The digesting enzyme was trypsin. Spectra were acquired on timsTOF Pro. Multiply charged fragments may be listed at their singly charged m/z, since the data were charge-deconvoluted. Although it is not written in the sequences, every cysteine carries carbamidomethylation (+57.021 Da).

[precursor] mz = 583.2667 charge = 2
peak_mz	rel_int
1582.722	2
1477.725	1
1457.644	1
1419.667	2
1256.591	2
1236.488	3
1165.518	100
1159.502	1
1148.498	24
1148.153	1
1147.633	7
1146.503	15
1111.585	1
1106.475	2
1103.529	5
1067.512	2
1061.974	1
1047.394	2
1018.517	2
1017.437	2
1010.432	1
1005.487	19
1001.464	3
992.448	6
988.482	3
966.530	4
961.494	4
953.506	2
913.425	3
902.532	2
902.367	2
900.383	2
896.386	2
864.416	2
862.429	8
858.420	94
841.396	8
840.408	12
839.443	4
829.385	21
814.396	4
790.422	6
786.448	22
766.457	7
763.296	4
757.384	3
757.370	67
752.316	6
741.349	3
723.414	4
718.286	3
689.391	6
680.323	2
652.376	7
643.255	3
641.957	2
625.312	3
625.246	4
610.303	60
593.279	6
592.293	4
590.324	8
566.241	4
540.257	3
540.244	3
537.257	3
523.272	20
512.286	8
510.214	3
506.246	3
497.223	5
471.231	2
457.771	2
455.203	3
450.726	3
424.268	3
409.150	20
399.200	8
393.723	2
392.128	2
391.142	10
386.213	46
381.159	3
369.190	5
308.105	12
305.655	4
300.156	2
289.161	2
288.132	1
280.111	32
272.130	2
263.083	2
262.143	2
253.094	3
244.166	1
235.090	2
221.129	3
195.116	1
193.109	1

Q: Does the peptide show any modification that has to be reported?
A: None to report.

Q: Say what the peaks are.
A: 289.161 [y2 +NR], 386.213 [y3 +P], 523.272 [y4 +H], 262.143 [y4++], 610.303 [y5 +S], 305.655 [y5++], 757.370 [y6 +F], 858.420 [y7 +T], 1005.487 [y8 +F], 308.105 [b2 +CF], 409.150 [b3 +T], 643.255 [b5 +FS], 369.190 [y3-NH3], 506.246 [y4-NH3], 592.293 [y5-H2O], 593.279 [y5-NH3], 840.408 [y7-H2O], 841.396 [y7-NH3], 391.142 [b3-H2O], 625.246 [b5-H2O], 280.111 [a2], 381.159 [a3], 1165.518 [prec]

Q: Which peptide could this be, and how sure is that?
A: CFTFSHPNR [firm]

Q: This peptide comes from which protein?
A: Protein arginine N-methyltransferase 5 (Prmt5, Q8CIG8), residues 518 to 526.

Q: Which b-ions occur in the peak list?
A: b2, b3 and b5.